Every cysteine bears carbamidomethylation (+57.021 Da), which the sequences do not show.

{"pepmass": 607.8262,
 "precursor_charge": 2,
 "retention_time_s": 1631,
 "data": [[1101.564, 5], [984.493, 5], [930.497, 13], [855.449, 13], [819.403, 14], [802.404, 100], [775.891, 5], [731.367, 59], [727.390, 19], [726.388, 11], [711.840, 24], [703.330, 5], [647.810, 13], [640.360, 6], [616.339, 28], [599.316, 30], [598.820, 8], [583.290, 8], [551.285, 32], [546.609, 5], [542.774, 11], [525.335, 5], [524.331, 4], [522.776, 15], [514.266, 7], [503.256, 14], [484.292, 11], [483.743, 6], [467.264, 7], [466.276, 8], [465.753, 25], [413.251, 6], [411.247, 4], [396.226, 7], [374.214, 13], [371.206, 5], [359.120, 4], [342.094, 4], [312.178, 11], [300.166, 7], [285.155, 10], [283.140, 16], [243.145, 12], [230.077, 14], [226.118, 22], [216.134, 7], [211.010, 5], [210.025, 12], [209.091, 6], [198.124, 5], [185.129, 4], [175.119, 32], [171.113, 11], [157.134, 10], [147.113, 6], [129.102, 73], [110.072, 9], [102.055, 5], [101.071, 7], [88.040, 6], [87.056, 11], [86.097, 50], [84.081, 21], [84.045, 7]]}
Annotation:
175.119 y1
374.214 y3
503.256 y4
616.339 y5
731.367 y6
802.404 y7
930.497 y8
465.753 y8^2
522.776 y9^2
1101.564 y10
551.285 y10^2
171.113 b2
285.155 b3
413.251 b4
484.292 b5
599.316 b6
514.266 y9-17^2
542.774 y10-17^2
396.226 b4-17
466.276 b5-18
467.264 b5-17
598.820 p-18^2
243.145 NK internal
300.166 GNK internal
371.206 GNKA internal
84.045 Imm-E-18
84.081 Imm-K-17
86.097 Imm-L/I
87.056 Imm-N
88.040 Imm-D
101.071 Imm-Q
102.055 Imm-E
Hits:
1. IGNKADLEAQR	0.99
Chemical formula: C50H87N17O18
Calculated mass: 1213.6415 Da
Error: -3.0 ppm
Bonds covered: 9 of 10
Source protein: Ras-related protein Rab-14 (RAB14, P61106)
Protein's organism: Homo sapiens
Order not fixed by the main ion series: A9-Q10

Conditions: The material is from Homo sapiens. Sample details: material: lung tissue; clinical group: lung adenocarcinoma tumor; method: nanoLC-MS/MS, Q Exactive Plus, data-dependent, label-free. Fragmentation used: HCD.